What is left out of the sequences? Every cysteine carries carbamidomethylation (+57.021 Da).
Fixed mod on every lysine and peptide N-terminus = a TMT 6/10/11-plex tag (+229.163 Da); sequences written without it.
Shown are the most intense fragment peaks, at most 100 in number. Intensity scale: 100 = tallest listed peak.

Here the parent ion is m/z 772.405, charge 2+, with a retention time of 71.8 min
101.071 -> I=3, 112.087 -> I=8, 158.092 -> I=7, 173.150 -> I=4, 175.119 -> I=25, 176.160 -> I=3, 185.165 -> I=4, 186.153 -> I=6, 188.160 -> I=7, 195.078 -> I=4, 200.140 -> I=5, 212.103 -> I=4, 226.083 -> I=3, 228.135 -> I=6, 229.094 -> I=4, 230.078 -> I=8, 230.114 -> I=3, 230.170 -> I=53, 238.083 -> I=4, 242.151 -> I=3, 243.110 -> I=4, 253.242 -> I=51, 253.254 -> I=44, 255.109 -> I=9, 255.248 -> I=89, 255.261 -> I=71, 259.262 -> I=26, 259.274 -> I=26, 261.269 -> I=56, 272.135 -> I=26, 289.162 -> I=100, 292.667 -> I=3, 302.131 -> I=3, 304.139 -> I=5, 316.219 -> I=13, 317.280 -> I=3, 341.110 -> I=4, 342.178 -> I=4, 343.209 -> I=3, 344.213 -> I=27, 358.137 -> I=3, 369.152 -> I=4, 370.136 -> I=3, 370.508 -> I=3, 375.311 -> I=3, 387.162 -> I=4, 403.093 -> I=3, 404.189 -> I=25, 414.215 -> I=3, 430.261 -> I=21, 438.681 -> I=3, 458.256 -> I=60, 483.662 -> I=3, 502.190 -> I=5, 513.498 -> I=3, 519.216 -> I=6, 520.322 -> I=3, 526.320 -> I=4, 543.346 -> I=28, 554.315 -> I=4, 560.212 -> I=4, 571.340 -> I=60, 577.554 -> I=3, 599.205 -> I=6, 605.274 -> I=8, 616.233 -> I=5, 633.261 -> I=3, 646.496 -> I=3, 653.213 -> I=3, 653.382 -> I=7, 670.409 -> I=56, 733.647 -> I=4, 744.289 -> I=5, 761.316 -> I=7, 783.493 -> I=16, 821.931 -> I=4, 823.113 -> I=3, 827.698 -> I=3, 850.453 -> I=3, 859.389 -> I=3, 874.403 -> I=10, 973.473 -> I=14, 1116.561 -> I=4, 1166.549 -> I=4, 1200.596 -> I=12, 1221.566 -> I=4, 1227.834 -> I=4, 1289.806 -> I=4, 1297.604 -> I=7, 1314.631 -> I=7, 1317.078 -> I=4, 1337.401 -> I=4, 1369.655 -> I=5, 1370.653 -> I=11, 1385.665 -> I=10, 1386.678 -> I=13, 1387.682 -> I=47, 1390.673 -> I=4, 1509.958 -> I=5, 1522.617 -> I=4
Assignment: NNIVIQNDN(deam)NR (firm, 99%)
Modified residues: deamidation on N9
Calculated monoisotopic mass: 1542.7953 Da
Share of listed intensity explained: 49%
Measured neutral mass: 1542.795 Da
Peak labels: 101.071 = Q immonium, 112.087 = R-NH3 immonium, 158.092 = y1-NH3, 175.119 = y1, 200.140 = int. NI-CO, 228.135 = int. NI, 230.078 = int. ND, 230.170 = cleaved tag, 242.151 = int. IQ, 243.110 = int. QN, 272.135 = y2-NH3, 289.162 = y2, 316.219 = a1, 344.213 = b1, 358.137 = int. QND, 387.162 = y3-NH3, 404.189 = y3, 430.261 = a2, 458.256 = b2, 502.190 = y4-NH3, 519.216 = y4, 543.346 = a3, 554.315 = b3-NH3, 571.340 = b3, 616.233 = y5-NH3, 633.261 = y5, 653.382 = b4-NH3, 670.409 = b4, 744.289 = y6-NH3, 761.316 = y6, 783.493 = b5, 874.403 = y7, 973.473 = y8, 1200.596 = y10

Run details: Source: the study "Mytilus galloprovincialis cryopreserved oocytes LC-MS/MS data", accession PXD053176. Organism: Mytilus galloprovincialis. Experimental condition: material: oocytes; multiplexed conditions: seawater control, DMSO 1.5 M, ethylene glycol 1.5 M, each cryoprotectant with flash freezing or monitored slow freezing; fraction: 2. Proteins were proteolysed with trypsin. Data were collected on LTQ Orbitrap Elite.